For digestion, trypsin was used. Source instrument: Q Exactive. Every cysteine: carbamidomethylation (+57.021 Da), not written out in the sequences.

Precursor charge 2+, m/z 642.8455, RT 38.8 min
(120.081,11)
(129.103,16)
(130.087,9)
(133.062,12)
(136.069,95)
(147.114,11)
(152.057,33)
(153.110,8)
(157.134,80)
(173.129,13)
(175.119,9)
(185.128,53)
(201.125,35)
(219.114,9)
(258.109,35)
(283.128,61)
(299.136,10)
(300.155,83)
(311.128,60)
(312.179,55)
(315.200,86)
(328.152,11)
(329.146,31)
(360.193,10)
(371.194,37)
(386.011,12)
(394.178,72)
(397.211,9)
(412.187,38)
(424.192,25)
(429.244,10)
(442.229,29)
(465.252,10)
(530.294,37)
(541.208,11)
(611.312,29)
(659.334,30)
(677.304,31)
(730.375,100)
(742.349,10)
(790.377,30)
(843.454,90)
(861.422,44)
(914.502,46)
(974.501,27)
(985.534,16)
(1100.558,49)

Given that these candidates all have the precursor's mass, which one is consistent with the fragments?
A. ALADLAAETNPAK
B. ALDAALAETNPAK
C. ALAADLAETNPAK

Selected: B, ALDAALAETNPAK. Matching the b and y ions to the spectrum gives 10 for A, 14 for B and 10 for C.

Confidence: confident, 99%
Fragment matches: [(147.114, "y1 +K"), (315.200, "y3 +PA"), (429.244, "y4 +N"), (530.294, "y5 +T"), (659.334, "y6 +E"), (730.375, "y7 +A"), (843.454, "y8 +L"), (914.502, "y9 +A"), (985.534, "y10 +A"), (1100.558, "y11 +D"), (185.128, "b2 +AL"), (300.155, "b3 +D"), (371.194, "b4 +A"), (442.229, "b5 +A"), (129.103, "y1-H2O"), (130.087, "y1-NH3"), (201.125, "y2-NH3"), (157.134, "a2"), (258.109, "internal DAA")]